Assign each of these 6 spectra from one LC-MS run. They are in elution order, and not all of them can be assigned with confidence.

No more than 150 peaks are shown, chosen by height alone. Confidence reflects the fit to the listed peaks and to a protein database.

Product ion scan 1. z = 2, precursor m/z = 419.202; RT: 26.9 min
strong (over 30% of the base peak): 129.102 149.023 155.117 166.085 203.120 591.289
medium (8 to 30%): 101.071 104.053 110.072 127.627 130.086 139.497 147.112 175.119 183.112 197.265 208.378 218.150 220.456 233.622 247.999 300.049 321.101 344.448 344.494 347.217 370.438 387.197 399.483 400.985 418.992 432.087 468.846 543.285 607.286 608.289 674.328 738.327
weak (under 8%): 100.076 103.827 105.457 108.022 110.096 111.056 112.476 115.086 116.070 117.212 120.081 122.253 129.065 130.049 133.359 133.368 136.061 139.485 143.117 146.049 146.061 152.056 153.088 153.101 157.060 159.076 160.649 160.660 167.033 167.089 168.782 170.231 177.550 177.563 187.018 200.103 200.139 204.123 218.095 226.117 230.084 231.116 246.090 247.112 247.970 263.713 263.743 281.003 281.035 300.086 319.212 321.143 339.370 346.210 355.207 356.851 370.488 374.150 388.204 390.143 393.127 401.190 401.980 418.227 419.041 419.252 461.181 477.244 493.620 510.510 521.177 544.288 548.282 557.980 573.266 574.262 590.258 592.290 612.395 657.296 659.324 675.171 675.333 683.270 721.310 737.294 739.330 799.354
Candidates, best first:
  VM(+15.99)NMQAK: 0.80
  VMNM(+15.99)QAK: 0.05
Observed mass: 836.389 Da
Peaks accounted for (first sequence): y1-H2O (129.102), y5 (591.289), y1 (147.112), imm(M) (104.053), y6 (738.327), y1-NH3 (130.086), b2-CH4SO (183.112), y6-CH4SO (674.328), imm(Q) (101.071), y2 (218.150), y5 13C (592.290), y3 (346.210), y4 (477.244), y5-NH3 (574.262), y6-CH4SO 13C (675.333), b2 (247.112), y2-H2O (200.139), y6 13C (739.330), y6-NH3 (721.310)

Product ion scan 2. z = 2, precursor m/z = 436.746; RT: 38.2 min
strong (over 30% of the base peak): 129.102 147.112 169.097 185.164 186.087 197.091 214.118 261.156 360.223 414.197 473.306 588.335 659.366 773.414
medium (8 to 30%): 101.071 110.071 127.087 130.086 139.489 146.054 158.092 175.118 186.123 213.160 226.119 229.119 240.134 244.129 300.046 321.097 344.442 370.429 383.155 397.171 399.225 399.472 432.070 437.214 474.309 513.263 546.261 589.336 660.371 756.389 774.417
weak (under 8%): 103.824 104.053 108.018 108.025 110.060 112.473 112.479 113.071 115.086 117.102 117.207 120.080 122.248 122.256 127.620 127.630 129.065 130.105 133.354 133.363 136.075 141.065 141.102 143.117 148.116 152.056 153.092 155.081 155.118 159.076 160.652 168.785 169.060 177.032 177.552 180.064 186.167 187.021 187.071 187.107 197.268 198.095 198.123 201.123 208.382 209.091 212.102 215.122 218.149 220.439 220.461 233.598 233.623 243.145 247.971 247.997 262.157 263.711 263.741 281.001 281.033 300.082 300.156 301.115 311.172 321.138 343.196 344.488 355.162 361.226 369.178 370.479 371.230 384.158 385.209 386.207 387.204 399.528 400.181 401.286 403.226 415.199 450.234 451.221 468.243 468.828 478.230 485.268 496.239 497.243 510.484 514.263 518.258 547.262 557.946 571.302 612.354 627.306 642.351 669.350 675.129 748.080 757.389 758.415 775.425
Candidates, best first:
  VNADIVNK: 0.99
Formula: C37H65N11O13
Monoisotopic mass: 871.4763 Da
Observed mass: 871.477 Da
Order taken from the database: none
Peaks accounted for: y1-H2O (129.102), b2 (214.118), y6 (659.366), b2-NH3 (197.091), y3 (360.223), y5 (588.335), internal IV-CO (185.164), y4 (473.306), y7 (773.414), y1 (147.112), y2 (261.156), internal NA (186.087), internal NADI (414.197), a2 (186.123), b4-NH3 (383.155), y6 13C (660.371), y1-NH3 (130.086), internal IV (213.160), y7-NH3 (756.389), y4 13C (474.309), y7 13C (774.417), internal NA-CO (158.092), internal ADIV (399.225), b5 (513.263), y5 13C (589.336), y2-NH3 (244.129), internal DI (229.119), y1-H2O 13C (130.105), b4 (400.181), internal ADI (300.156), internal DI-CO (201.123), b2 13C (215.122), y2-H2O (243.145), internal NADI 13C (415.199), y7-NH3 13C (757.389), b4-NH3 13C (384.158), b5-NH3 (496.239), internal AD-CO (159.076), internal NAD (301.115), y3 13C (361.226), internal IV-CO 13C (186.167), b2-NH3 13C (198.095), internal AD (187.071), y6-NH3 (642.351), y5-NH3 (571.302), a5 (485.268), b5 13C (514.263), y1 13C (148.116), y7 13C2 (775.425), b5-NH3 13C (497.243), y7++ (387.204), y3-NH3 (343.196), y2 13C (262.157)

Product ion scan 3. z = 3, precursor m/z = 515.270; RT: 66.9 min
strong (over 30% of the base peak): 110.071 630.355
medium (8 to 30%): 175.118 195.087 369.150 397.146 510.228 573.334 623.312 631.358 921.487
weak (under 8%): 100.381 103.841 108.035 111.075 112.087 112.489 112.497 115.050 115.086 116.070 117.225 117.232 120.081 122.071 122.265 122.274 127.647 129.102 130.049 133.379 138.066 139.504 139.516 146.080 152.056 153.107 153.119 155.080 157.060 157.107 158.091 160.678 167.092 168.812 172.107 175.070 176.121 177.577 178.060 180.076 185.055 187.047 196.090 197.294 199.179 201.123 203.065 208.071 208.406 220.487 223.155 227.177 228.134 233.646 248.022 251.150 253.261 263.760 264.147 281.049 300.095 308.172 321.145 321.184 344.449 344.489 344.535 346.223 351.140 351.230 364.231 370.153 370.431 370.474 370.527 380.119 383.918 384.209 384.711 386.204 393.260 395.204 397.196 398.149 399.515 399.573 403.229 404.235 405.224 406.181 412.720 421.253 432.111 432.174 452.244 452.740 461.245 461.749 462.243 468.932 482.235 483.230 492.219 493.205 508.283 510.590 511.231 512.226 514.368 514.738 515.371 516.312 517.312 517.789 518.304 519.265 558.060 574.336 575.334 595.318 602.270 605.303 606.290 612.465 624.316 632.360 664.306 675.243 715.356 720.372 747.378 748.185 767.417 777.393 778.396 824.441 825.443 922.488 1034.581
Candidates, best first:
  DSGHLIPGHGGILDR: 0.99
Formula: C66H106N22O21
Monoisotopic mass: 1542.7903 Da
Observed mass: 1542.788 Da
Order taken from the database: D1-S2, G3-H4, G11-I12, L13-D14
Peaks accounted for: imm(H) (110.071), y6 (630.355), y1 (175.118), b5 (510.228), b4 (397.146), b6 (623.312), y5 (573.334), y9 (921.487), internal GH (195.087), y6 13C (631.358), a4 (369.150), internal GH-CO (167.092), y9++ (461.245), internal LI-CO (199.179), y3 (403.229), y9 13C (922.488), a2 (175.070), b8 (777.393), y7++ (384.209), a5 (482.235), imm(H) 13C (111.075), b2-H2O (185.055), y5 13C (574.336), b6 13C (624.316), y8 (824.441), b5 13C (511.231), a6 (595.318), b4 13C (398.149), y1-NH3 (158.091), y9++ 13C (461.749), y10++ (517.789), internal SGHL (395.204), internal HL-CO (223.155), y6 13C2 (632.360), b6-H2O (605.303), internal HL (251.150), internal GHLI (421.253), internal HLI (364.231), y7++ 13C (384.711), y5 13C2 (575.334), y3-NH3 (386.204), internal GHL (308.172), internal GGI (228.134), b8 13C (778.396), b2 (203.065), y1 13C (176.121), y3 13C (404.235), internal PG (155.080), imm(R-NH3) (112.087), y7 (767.417), y9-H2O++ (452.244), internal LI (227.177), b5-H2O (492.219), y8 13C (825.443), y9-NH3++ (452.740), internal PGHGG (406.181), y10 (1034.581), internal GH 13C (196.090), b7 (720.372), internal PGHGGI (519.265), y1-H2O (157.107), a4 13C (370.153), internal IPGH (405.224), internal GG (115.050), y8++ (412.720)

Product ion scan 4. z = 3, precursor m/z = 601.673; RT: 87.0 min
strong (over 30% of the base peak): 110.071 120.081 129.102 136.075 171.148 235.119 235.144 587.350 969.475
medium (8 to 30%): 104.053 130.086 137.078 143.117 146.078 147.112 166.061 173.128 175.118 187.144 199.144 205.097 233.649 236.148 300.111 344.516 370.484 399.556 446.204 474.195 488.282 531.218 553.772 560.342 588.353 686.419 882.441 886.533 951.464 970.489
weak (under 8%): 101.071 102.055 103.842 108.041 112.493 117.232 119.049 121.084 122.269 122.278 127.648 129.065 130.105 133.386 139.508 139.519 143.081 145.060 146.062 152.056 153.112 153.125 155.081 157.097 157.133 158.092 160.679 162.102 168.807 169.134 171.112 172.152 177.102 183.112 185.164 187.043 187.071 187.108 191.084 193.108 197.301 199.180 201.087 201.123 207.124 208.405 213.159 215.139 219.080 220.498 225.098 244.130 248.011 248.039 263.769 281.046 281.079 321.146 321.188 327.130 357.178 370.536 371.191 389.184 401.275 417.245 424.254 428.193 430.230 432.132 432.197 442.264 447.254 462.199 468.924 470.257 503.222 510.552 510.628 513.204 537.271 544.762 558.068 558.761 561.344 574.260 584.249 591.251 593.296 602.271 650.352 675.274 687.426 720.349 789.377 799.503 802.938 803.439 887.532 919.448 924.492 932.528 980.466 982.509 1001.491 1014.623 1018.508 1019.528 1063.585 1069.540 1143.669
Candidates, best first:
  VVSDKMEKSIVVAIER: 0.99
Formula: C78H139N21O25S
Monoisotopic mass: 1801.9972 Da
Observed mass: 1801.997 Da
Order taken from the database: S3-M6, I14-E15
Peaks accounted for: a2 (171.148), y5 (587.350), b2 (199.144), y1 (175.118), y4 (488.282), y6 (686.419), y8 (886.533), imm(M) (104.053), y5 13C (588.353), y3 (417.245), imm(E) (102.055), y6 13C (687.426), a2 13C (172.152), y8 13C (887.532), y9 (1014.623), y14++ (802.938), y10 (1143.669), y7 (799.503), internal VSDK (430.230), internal SDKM (462.199), b7 (789.377), y14++ 13C (803.439), internal KME (389.184), y1-NH3 (158.092)

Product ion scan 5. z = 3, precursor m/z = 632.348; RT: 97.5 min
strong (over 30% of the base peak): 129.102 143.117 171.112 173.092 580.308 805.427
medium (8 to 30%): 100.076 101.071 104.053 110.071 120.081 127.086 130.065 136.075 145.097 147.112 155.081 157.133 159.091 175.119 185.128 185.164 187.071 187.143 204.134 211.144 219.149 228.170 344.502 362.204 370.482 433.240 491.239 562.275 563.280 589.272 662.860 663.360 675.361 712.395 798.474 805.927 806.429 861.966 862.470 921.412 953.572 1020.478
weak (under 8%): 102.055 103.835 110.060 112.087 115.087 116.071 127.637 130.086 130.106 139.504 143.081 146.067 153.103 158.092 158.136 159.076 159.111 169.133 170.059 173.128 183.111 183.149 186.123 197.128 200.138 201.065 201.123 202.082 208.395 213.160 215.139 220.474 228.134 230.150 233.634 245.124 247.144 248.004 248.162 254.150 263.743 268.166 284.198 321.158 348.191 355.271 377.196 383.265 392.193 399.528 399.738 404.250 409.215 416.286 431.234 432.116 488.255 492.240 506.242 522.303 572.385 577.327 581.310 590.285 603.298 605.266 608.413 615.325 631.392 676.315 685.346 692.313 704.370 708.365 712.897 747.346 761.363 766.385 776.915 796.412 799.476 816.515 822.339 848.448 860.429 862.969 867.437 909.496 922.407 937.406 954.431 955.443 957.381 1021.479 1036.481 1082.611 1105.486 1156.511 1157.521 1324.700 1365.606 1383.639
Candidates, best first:
  ATLGEVGNAEHMLRVLGK: 0.90
Formula: C81H139N25O25S
Monoisotopic mass: 1894.0095 Da
Observed mass: 1894.022 Da
Order taken from the database: A1-T2, G7-N8, M12-L13
Peaks accounted for: y1-H2O (129.102), y15++ (805.427), b2 (173.092), a2 (145.097), y15++ 13C (805.927), y16++ (861.966), y16++ 13C (862.470), imm(H) (110.071), y1 (147.112), y2 (204.134), b2-H2O (155.081), y12++ (662.860), imm(M) (104.053), y15++ 13C2 (806.429), y12++ 13C (663.360), y8 (953.572), y13++ (712.395), b3-H2O (268.166), y1-NH3 (130.086), y9 (1082.611), y13++ 13C (712.897), y1-H2O 13C (130.106), imm(E) (102.055), y5 (572.385), y7 (816.515), y16++ 13C2 (862.969), y3++ (159.111), imm(R-NH3) (112.087), y14++ (776.915), y2-H2O (186.123), y12 (1324.700), y10++ (577.327), y15-H2O++ (796.412), y4 (416.286)

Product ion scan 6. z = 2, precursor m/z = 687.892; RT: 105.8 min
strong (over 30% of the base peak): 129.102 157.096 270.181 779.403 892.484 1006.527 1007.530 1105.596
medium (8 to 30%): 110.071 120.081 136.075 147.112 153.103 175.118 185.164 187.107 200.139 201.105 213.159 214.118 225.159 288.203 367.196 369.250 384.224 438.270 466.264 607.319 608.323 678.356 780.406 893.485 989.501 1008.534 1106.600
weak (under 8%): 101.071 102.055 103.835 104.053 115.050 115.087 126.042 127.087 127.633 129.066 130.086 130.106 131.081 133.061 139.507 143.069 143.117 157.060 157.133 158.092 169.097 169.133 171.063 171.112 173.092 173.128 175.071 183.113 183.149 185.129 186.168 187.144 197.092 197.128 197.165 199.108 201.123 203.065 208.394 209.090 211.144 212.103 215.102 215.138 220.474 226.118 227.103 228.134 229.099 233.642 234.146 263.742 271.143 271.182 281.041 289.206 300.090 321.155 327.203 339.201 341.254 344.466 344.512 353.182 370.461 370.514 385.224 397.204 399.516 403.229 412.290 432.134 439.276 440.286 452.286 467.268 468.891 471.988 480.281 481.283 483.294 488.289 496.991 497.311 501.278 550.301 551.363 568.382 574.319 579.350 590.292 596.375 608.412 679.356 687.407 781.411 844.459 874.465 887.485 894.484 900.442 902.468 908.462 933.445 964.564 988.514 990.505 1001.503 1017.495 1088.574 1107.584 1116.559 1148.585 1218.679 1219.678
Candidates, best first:
  GVLVNITAGFDLR: 0.99
Formula: C62H103N17O18
Monoisotopic mass: 1373.7667 Da
Observed mass: 1373.769 Da
Order taken from the database: G1-V2
Peaks accounted for: y9 (1006.527), y7 (779.403), a2 (129.102), y9 13C (1007.530), y8 (892.484), b2 (157.096), y10 (1105.596), b3 (270.181), internal VL-CO (185.164), y5 (607.319), y1 (175.118), imm(F) (120.081), y2 (288.203), y8 13C (893.485), y6 (678.356), y7 13C (780.406), y10 13C (1106.600), internal VN (214.118), internal VL (213.159), internal NI-CO (200.139), b5-NH3 (466.264), y9 13C2 (1008.534), y9-NH3 (989.501), b4 (369.250), y5 13C (608.323), internal NI (228.134), y3 (403.229), internal LVN (327.203), y6 13C (679.356), b6-NH3 (579.350), b6 (596.375), y8 13C2 (894.484), internal AG-CO (101.071), y11 (1218.679), internal IT (215.138), y4 (550.301), y9-NH3 13C (990.505), b5 (483.294), b3 13C (271.182), b5-NH3 13C (467.268), a4 (341.254), y2 13C (289.206), y5-NH3 (590.292), internal AG (129.066), a2 13C (130.106), y1-NH3 (158.092), y10-NH3 (1088.574), y9-H2O (988.514), y11 13C (1219.678), y7 13C2 (781.411), internal IT-CO (187.144), internal IT-H2O (197.128), a6 (568.382), internal LVNI (440.286), internal TA (173.092), y8-H2O (874.465), internal VL-CO 13C (186.168)

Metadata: A multicistronic plasmid carrying several genes relevant to a synthetic cell, forming a partial minimal genome, was expressed in the recombinant PURE cell-free system. Sample conditions: material: cell-free expression reaction (PURE system); time: 16 h at 37 °C; extract: tryptic digest. The digest was prepared with trypsin. The mass spectrometer used for acquisition was Q Exactive.